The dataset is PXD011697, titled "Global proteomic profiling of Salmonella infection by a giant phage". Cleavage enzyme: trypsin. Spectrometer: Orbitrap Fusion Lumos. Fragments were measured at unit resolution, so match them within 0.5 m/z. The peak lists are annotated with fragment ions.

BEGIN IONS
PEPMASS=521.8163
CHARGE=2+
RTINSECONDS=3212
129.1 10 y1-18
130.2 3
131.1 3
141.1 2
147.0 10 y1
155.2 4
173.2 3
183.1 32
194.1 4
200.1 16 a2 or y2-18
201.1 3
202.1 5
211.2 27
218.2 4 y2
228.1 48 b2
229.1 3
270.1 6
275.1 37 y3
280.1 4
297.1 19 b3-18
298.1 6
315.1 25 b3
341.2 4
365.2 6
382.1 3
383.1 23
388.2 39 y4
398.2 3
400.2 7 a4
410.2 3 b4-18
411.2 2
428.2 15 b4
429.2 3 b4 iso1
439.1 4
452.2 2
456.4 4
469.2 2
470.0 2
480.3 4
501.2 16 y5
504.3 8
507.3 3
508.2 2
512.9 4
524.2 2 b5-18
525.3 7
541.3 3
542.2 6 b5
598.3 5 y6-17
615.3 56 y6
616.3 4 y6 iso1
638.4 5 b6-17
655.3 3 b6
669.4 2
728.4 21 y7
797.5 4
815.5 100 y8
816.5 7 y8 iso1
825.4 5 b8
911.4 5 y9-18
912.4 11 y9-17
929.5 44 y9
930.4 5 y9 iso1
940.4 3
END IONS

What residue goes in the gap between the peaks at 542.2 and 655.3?
Observed difference: 113.1. Matching residue: leucine or isoleucine (L/I). Residue mass: 113.1.

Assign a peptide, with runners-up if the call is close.
LNSLNIIGAK, probability 99%

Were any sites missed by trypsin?
There are none.

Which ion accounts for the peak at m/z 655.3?
m/z 655.3 = b6; the first 6 residues (LNSLNI), charge 1+.

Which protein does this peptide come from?
Uncharacterized protein (SPN3US_0160, G5DEQ3), residues 73 to 82.